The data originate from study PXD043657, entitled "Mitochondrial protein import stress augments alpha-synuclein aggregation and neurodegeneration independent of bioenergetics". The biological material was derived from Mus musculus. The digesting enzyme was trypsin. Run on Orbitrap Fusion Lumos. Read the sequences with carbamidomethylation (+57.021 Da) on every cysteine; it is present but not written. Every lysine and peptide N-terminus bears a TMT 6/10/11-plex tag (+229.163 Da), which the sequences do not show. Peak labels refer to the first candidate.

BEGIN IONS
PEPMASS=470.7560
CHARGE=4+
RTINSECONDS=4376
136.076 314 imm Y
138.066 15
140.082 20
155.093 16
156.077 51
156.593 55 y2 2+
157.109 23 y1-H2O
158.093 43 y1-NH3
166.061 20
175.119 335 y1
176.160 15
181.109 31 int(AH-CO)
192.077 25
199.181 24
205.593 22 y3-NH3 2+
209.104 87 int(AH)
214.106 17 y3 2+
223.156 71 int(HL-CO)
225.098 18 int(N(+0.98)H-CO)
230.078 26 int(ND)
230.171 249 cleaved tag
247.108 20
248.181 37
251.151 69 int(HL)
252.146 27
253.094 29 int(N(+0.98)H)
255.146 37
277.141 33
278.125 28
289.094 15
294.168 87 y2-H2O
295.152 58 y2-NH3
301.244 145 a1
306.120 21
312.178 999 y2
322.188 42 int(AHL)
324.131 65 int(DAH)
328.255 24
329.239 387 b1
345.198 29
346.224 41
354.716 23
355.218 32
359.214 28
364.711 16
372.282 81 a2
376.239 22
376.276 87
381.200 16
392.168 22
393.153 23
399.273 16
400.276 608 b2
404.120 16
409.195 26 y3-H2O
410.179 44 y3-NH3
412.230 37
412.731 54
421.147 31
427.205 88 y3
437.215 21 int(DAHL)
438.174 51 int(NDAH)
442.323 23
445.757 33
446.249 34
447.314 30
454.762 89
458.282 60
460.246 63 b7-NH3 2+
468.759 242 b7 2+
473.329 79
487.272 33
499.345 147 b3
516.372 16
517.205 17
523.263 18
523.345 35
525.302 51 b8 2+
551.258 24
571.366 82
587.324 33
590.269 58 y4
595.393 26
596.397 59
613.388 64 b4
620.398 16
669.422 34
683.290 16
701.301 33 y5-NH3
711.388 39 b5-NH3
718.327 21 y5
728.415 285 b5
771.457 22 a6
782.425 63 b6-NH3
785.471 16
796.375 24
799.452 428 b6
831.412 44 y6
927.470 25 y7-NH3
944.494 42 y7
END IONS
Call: VAVNDAHLLQYN(+0.98)HR
Estimated confidence: 0.99
Formula: C80[13C]4H131N24[15N]O24
Monoisotopic mass: 1878.9903 Da
Error: +2.4 ppm
Matched intensity: 77%
Backbone bonds with an ion: 13 of 13
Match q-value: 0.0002
Protein: Galectin-3 (Lgals3, P16110)
Position in protein: 225-238
Protein's organism: Mus musculus